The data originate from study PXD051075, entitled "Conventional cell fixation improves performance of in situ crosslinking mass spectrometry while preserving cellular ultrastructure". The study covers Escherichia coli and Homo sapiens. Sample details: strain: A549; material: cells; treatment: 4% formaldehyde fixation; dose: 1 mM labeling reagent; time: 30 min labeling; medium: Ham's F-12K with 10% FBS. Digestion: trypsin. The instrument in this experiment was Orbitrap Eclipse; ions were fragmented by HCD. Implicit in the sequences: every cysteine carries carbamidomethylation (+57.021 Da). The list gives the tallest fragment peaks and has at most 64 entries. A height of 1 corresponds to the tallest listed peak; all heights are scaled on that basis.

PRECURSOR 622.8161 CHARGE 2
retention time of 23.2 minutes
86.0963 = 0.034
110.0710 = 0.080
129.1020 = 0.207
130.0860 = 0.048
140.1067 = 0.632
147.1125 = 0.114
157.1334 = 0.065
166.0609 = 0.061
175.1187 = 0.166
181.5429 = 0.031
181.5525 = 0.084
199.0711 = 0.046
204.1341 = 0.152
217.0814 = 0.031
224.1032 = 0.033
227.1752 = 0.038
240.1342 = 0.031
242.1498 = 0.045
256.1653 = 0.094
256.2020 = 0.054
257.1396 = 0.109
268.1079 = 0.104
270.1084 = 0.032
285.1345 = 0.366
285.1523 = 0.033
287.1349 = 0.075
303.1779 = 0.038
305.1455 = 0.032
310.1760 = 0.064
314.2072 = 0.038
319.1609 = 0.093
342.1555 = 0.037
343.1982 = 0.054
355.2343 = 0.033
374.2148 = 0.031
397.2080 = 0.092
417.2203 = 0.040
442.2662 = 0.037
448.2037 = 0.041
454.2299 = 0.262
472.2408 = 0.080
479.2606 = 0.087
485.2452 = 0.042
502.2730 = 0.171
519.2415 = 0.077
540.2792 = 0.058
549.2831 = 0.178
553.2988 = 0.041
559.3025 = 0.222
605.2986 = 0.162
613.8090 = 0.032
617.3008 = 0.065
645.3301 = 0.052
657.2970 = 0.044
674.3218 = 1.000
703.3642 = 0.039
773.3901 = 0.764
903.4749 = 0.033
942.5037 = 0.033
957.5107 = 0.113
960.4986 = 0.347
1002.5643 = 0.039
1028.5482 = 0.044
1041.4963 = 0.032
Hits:
- ESAK[Propionyl]VGDQAQR: 90%
Mods: propionylation on K4
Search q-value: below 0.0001
Protein's organism: Homo sapiens
Peak identities:
86.0963 = 0.034 <?>
110.0710 = 0.080 <?>
129.1020 = 0.207 <?>
130.0860 = 0.048 <?>
140.1067 = 0.632 <?>
147.1125 = 0.114 <?>
157.1334 = 0.065 <?>
166.0609 = 0.061 <?>
175.1187 = 0.166 <y1>
181.5429 = 0.031 <?>
181.5525 = 0.084 <?>
199.0711 = 0.046 <b2-H2O>
204.1341 = 0.152 <?>
217.0814 = 0.031 <b2>
224.1032 = 0.033 <?>
227.1752 = 0.038 <?>
240.1342 = 0.031 <?>
242.1498 = 0.045 <?>
256.1653 = 0.094 <internal AK[Propionyl]>
256.2020 = 0.054 <?>
257.1396 = 0.109 <?>
268.1079 = 0.104 <?>
270.1084 = 0.032 <b3-H2O>
285.1345 = 0.366 <?>
285.1523 = 0.033 <?>
287.1349 = 0.075 <?>
303.1779 = 0.038 <y2>
305.1455 = 0.032 <?>
310.1760 = 0.064 <?>
314.2072 = 0.038 <?>
319.1609 = 0.093 <?>
342.1555 = 0.037 <?>
343.1982 = 0.054 <internal SAK[Propionyl]>
355.2343 = 0.033 <internal AK[Propionyl]V>
374.2148 = 0.031 <y3>
397.2080 = 0.092 <?>
417.2203 = 0.040 <?>
442.2662 = 0.037 <internal SAK[Propionyl]V>
448.2037 = 0.041 <?>
454.2299 = 0.262 <b4-H2O>
472.2408 = 0.080 <b4>
479.2606 = 0.087 <y8++>
485.2452 = 0.042 <y4-NH3>
502.2730 = 0.171 <y4>
519.2415 = 0.077 <?>
540.2792 = 0.058 <?>
549.2831 = 0.178 <y10-H2O++>
553.2988 = 0.041 <b5-H2O>
559.3025 = 0.222 <?>
605.2986 = 0.162 <?>
613.8090 = 0.032 <p-H2O++>
617.3008 = 0.065 <y5>
645.3301 = 0.052 <?>
657.2970 = 0.044 <y6-NH3>
674.3218 = 1.000 <y6>
703.3642 = 0.039 <?>
773.3901 = 0.764 <y7>
903.4749 = 0.033 <?>
942.5037 = 0.033 <?>
957.5107 = 0.113 <y8>
960.4986 = 0.347 <?>
1002.5643 = 0.039 <?>
1028.5482 = 0.044 <y9>
1041.4963 = 0.032 <?>